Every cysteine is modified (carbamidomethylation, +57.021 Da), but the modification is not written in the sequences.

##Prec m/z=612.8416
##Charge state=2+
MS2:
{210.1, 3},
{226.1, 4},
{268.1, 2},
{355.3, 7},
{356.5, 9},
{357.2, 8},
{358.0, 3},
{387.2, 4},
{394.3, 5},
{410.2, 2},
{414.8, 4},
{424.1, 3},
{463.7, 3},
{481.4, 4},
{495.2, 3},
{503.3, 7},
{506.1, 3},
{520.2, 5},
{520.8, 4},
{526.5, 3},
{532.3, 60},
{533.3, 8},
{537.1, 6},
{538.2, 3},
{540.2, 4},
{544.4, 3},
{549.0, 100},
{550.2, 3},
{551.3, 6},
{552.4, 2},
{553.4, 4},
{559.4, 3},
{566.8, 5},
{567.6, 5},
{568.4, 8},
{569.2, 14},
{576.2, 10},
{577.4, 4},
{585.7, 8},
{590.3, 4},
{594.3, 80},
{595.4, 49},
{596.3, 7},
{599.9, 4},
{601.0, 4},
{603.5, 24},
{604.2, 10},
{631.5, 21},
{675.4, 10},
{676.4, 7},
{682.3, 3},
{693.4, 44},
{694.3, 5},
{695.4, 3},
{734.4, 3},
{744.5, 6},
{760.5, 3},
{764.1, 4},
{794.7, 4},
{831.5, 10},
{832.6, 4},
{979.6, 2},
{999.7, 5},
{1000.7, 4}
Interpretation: AGPPASIVPLM[Oxidation]R
Estimated confidence: moderate
Other possibilities: AGPPASIVP[Oxidation]LMR [very weak]
Too few site-determining ions to place the modification firmly.
Species: Homo sapiens
Fragment matches (first sequence): y4 = 532.3; y5 = 631.5; y6 = 744.5; y7 = 831.5; y10^2 = 549.0; b3 = 226.1; b5 = 394.3; b6 = 481.4; b7 = 594.3; b8 = 693.4; b7-H2O = 576.2; b8-H2O = 675.4; y4 13C = 533.3; b8 13C = 694.3; y7 13C = 832.6

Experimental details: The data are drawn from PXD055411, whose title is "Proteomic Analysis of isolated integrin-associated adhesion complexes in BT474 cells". Taxon: Homo sapiens. Sample details: strain: BT474; material: isolated integrin-associated adhesion complexes. Instrument of acquisition: LTQ FT. Expect fragment mass errors of up to 0.5 m/z.